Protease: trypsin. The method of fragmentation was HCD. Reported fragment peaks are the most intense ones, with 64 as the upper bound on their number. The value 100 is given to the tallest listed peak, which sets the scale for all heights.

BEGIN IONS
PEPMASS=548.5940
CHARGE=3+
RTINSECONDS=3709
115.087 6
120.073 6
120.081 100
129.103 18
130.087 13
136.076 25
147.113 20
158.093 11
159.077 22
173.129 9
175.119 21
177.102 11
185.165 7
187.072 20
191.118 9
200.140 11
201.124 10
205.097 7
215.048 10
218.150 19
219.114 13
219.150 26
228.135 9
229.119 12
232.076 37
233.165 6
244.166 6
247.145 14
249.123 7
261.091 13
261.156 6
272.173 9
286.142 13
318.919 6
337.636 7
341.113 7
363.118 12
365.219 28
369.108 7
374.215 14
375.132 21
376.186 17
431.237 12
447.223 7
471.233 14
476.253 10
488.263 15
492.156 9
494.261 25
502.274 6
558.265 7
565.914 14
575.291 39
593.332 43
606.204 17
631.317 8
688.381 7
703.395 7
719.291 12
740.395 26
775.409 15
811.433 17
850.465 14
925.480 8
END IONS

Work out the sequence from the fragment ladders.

The uncharged mass of the precursor at m/z 548.5940 (3+) is 1642.760 Da.

y ladder (C-terminus first), start = water + proton (19.018):
y1 147.113: +128.095 = K
y2 218.150: +71.037 = A
y3 365.219: +147.069 = F
y4 494.261: +129.042 = E
y5 593.332: +99.071 = V
y6 740.395: +147.063 = F
y7 811.433: +71.038 = A
y8 925.480: +114.047 = N
Interval from the last y ion to the full peptide (MH+): 718.29 = an unread stretch

b series, read from the N-terminus, starting from a proton (1.007):
b2 232.076: +231.069 = a gap that fits A + C(+57.02) (order open)
b3 363.118: +131.042 = M
b4 492.156: +129.038 = E
b5 606.204: +114.048 = N
b6 719.291: +113.087 = L/I

What the steps support is [231.069 Da]MENLNAFVEFAK; they leave the rest open. I and L are not distinguished.

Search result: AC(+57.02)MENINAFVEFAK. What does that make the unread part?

Gap 231.069 -> AC(+57.02) (231.068)
Its calculated mass is 1642.748 Da, and the precursor gives 1642.760.

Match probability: 0.99
Explained peaks: 147.11: y1, 218.15: y2, 365.22: y3, 494.26: y4, 593.33: y5, 740.40: y6, 811.43: y7, 925.48: y8, 232.08: b2, 363.12: b3, 492.16: b4, 606.20: b5, 719.29: b6, 129.10: y1-H2O, 130.09: y1-NH3, 200.14: y2-H2O, 201.12: y2-NH3, 476.25: y4-H2O, 191.12: internal AF-CO, 219.11: internal AF, 219.15: internal FV-CO, 228.14: internal NI, 229.12: internal VE, 247.15: internal FV, 261.09: internal ME, 375.13: internal MEN, 376.19: internal FVE, 447.22: internal AFVE, 120.08: immonium F